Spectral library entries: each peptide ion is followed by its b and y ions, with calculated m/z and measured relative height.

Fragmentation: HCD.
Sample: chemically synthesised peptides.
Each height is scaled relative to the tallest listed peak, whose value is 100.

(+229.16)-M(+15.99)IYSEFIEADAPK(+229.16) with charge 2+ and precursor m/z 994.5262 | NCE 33
544.366=100.0(y3) 473.328=82.0(y2) 376.276=30.0(y1)
730.430=16.0(y5) 377.206=15.0(b1) 859.472=14.0(y6)
659.393=11.0(y4) 490.290=10.0(b2) 869.428=9.0(b5)
972.556=9.0(y7) 1016.496=8.0(b6) 653.353=7.0(b3)
1119.625=7.0(y8) 1335.699=7.0(y10) 1444.687=7.0(b10)
1129.580=5.0(b7) 740.385=4.0(b4) 806.427=4.0(y12++)
1248.667=4.0(y9) 1498.763=4.0(y11) 1258.623=3.0(b8)
1611.847=3.0(y12) 1515.724=2.0(b11) 1329.660=1.0(b9)

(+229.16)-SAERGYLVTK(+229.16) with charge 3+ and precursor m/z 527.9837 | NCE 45
376.276=100.0(y1) 477.323=73.0(y2) 576.392=41.0(y3)
517.282=25.0(b3) 388.239=20.0(b2) 317.202=17.0(b1)
689.476=15.0(y4) 337.195=12.0(b4++) 503.780=11.0(b7++)
447.238=9.0(b6++) 909.561=9.0(y6) 1006.552=8.0(b7)
533.335=7.0(y7++) 365.706=5.0(b5++) 553.314=5.0(b8++)
673.383=4.0(b4) 603.838=3.0(b9++) 633.374=3.0(y9++)
730.405=3.0(b5) 893.468=3.0(b6) 852.539=2.0(y5)
1105.620=2.0(b8) 1206.668=2.0(b9)

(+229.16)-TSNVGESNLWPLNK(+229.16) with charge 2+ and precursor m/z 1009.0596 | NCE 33
700.456=100.0(y4) 1131.584=23.0(b9) 376.276=19.0(y1)
490.319=19.0(y2) 1317.664=18.0(b10) 532.293=17.0(b3)
886.535=17.0(y5) 1018.500=17.0(b8) 631.361=16.0(b4)
817.425=12.0(b6) 331.218=9.0(b1) 418.250=7.0(b2)
688.383=6.0(b5) 904.457=5.0(b7) 1200.694=5.0(y8)
1386.758=5.0(y10) 999.619=4.0(y6) 1113.662=2.0(y7)
1329.736=1.0(y9) 1527.800=1.0(b12) 1641.843=1.0(b13)

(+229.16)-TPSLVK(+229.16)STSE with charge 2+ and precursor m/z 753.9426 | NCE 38
331.218=100.0(b1) 1176.667=66.0(y9) 780.430=27.0(y5)
879.498=15.0(y6) 628.387=14.0(b4) 727.455=14.0(b5)
515.303=11.0(b3) 542.860=11.0(b6++) 636.900=8.0(b8++)
992.583=8.0(y7) 1079.615=8.0(y8) 586.376=6.0(b7++)
588.837=6.0(y9++)

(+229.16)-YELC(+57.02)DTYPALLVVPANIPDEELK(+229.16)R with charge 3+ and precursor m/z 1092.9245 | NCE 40
1174.529=100.0(b7) 1011.465=85.0(b6) 910.418=76.0(b5)
1510.843=74.0(y11) 1115.626=45.0(y7) 903.546=39.0(y5)
635.360=36.0(b3) 522.276=35.0(b2) 1342.619=30.0(b9)
795.391=23.0(b4) 645.461=13.0(y3) 755.925=13.0(y11++)
1609.911=13.0(y12) 393.234=12.0(b1) 1455.703=12.0(b10)
175.119=11.0(y1) 774.503=10.0(y4) 452.277=9.0(y5++)
558.317=8.0(y7++) 1413.790=8.0(y10) 1708.979=6.0(y13)
532.377=5.0(y2) 1228.710=5.0(y8) 1271.582=4.0(b8)
1568.787=4.0(b11) 323.234=3.0(y3++) 1018.573=3.0(y6)
1822.064=3.0(y14) 387.755=2.0(y4++) 1667.855=2.0(b12)
614.859=1.0(y8++) 707.399=1.0(y10++) 1241.691=1.0(y20++)

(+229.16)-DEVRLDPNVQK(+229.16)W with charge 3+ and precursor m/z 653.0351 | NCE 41
479.264=100.0(b6++) 1000.578=42.0(y6) 474.240=26.0(b2)
562.355=18.0(y2) 957.520=18.0(b6) 365.208=16.0(b4++)
345.197=15.0(b1) 690.414=15.0(y3) 573.308=11.0(b3)
789.482=8.0(y4) 729.409=6.0(b4) 903.525=5.0(y5)
584.812=4.0(b8++) 698.375=4.0(b10++) 421.750=3.0(b5++)
742.433=3.0(y10++) 806.954=3.0(y11++) 842.493=3.0(b5)
1168.616=3.0(b8) 1395.743=3.0(b10) 634.346=2.0(b9++)
1115.605=1.0(y7) 1228.689=1.0(y8)

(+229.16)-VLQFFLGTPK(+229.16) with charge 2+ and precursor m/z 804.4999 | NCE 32
473.328=100.0(y2) 329.239=49.0(b1) 631.398=49.0(y4)
570.381=45.0(b3) 442.323=36.0(b2) 717.450=35.0(b4)
864.518=35.0(b5) 1135.671=34.0(b8) 977.602=30.0(b6)
891.550=29.0(y6) 744.482=27.0(y5) 1038.619=25.0(y7)
1279.761=23.0(y9) 1034.624=17.0(b7) 1166.677=17.0(y8)
574.376=13.0(y3) 376.276=7.0(y1)